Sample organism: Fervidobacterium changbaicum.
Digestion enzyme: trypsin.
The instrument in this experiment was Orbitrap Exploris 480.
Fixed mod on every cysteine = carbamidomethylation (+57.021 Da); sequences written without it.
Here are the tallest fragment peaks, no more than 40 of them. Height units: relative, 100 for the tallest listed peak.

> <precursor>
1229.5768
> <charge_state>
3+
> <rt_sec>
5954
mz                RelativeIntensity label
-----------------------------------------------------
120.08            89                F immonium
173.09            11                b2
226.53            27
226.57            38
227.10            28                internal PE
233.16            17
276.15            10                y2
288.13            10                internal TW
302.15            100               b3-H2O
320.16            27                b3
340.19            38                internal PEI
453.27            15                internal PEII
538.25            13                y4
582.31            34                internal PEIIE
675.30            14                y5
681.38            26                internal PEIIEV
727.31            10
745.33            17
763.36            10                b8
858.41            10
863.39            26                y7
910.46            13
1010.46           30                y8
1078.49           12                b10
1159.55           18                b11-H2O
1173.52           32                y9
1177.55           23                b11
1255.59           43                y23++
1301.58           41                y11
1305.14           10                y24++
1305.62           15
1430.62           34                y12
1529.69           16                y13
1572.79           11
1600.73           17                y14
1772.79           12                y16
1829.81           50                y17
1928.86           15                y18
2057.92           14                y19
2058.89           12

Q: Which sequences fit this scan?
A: ATFLGGDTWEVPEIIEVGGDAVEGAYFSTHFDEK (confidence 0.99)

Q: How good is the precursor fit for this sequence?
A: Theory gives m/z 1229.5773; the error is then -0.4 ppm.